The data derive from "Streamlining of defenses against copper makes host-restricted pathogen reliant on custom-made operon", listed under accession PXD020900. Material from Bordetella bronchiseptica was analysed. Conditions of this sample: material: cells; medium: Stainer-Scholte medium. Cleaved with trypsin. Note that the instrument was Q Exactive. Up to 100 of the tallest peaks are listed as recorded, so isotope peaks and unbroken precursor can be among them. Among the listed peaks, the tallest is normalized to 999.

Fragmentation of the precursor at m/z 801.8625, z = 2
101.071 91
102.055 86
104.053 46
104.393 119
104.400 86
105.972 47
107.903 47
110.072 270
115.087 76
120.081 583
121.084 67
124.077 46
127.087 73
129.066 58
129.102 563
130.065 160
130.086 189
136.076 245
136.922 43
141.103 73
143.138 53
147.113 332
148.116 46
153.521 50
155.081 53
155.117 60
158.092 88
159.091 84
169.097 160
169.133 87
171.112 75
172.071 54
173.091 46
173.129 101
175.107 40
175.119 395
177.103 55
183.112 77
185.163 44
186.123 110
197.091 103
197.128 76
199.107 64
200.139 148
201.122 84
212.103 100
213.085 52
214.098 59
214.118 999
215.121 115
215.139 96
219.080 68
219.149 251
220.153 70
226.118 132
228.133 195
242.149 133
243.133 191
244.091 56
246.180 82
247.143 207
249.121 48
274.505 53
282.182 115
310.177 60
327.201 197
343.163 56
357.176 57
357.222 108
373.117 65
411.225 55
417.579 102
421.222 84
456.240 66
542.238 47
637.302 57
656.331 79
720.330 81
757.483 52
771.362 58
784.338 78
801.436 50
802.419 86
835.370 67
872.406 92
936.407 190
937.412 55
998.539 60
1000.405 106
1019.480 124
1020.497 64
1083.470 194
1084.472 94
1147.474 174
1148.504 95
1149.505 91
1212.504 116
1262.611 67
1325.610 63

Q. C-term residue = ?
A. Arginine, written R.

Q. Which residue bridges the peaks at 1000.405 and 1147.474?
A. The gap is 147.069, which matches phenylalanine (F), residue mass 147.068.

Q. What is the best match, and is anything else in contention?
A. VNLEFTDM(ox)TDVM(ox)R
How sure: 99%

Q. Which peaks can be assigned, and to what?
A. 102.06 Imm-E, 104.05 Imm-M, 120.08 Imm-F, 121.08 Imm-F M+1, 158.09 y1-NH3, 175.12 y1, 186.12 a2, 197.09 b2-NH3, 214.12 b2, 215.12 b2 M+1, 310.18 b3-NH3, 327.20 b3, 357.18 internal NLE, 357.22 y3-CH4SO, 421.22 y3, 456.24 b4, 637.30 y5, 720.33 y6-CH4SO, 784.34 y6, 936.41 y8-CH4SO, 937.41 y8-CH4SO M+1, 1000.41 y8, 1083.47 y9-CH4SO, 1084.47 y9-CH4SO M+1, 1147.47 y9, 1325.61 y11-CH4SO

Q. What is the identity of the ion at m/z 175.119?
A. Peak at m/z 175.119, assigned y1: the last residue (R), charge 1+.

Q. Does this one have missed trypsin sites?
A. Count: 0.

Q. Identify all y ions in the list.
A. y1, y3, y5, y6, y8 and y9.